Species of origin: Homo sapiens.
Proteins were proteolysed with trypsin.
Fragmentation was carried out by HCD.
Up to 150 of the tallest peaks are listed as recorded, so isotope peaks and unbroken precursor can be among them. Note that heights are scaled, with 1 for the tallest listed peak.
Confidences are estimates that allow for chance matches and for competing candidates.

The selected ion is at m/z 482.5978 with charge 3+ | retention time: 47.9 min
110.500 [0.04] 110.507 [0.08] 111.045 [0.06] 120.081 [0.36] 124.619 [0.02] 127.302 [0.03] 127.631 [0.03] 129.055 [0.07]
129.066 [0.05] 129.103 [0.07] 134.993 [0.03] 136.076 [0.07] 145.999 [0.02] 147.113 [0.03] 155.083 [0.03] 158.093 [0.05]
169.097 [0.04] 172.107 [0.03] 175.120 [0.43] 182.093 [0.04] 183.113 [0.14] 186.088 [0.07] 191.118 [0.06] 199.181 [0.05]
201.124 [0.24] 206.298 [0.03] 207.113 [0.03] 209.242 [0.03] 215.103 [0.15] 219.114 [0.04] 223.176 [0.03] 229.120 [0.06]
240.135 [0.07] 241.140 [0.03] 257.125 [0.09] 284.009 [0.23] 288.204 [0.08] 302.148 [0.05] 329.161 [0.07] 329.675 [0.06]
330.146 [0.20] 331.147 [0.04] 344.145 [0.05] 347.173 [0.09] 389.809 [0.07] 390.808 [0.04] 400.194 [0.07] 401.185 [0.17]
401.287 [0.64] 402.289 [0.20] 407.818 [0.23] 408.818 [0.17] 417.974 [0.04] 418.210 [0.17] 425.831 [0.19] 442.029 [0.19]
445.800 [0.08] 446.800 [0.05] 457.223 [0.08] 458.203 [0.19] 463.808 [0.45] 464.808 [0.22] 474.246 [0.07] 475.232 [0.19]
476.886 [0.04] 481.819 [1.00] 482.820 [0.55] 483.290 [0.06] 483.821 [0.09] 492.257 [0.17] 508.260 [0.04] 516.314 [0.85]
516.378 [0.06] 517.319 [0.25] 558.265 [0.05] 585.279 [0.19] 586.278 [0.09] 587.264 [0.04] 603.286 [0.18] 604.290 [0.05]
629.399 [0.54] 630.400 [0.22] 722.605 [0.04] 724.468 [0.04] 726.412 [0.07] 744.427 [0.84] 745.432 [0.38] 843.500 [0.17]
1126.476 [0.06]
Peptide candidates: {"QAFAGQVDLDLLR": 0.99}
PTMs: none | Chemical formula: C64H104N18O20 | Mass error: +2.9 ppm | Explained intensity: 59% | Order taken from the database: Q1-F3
Ions assigned: 120.08 [F immonium]; 129.07 [int AG]; 158.09 [y1-17]; 172.11 [a2]; 175.12 [y1]; 182.09 [b2-18]; 186.09 [int GQ]; 191.12 [int AF-28]; 201.12 [int DL-28]; 215.10 [int VD]; 219.11 [int AF]; 229.12 [int DL]; 257.13 [int AGQ]; 288.20 [y2]; 329.16 [b3-18]; 330.15 [b3-17]; 331.15 [b3-17 iso1]; 344.15 [int DLD]; 347.17 [b3]; 400.19 [b4-18]; 401.19 [b4-17]; 401.29 [y3]; 402.29 [y3 iso1]; 418.21 [b4]; 457.22 [b5-18]; 458.20 [b5-17]; 475.23 [b5]; 516.31 [y4]; 517.32 [y4 iso1]; 585.28 [b6-18]; 586.28 [b6-18 iso1]; 603.29 [b6]; 604.29 [b6 iso1]; 629.40 [y5]; 630.40 [y5 iso1]; 726.41 [y6-18]; 744.43 [y6]; 745.43 [y6 iso1]; 843.50 [y7]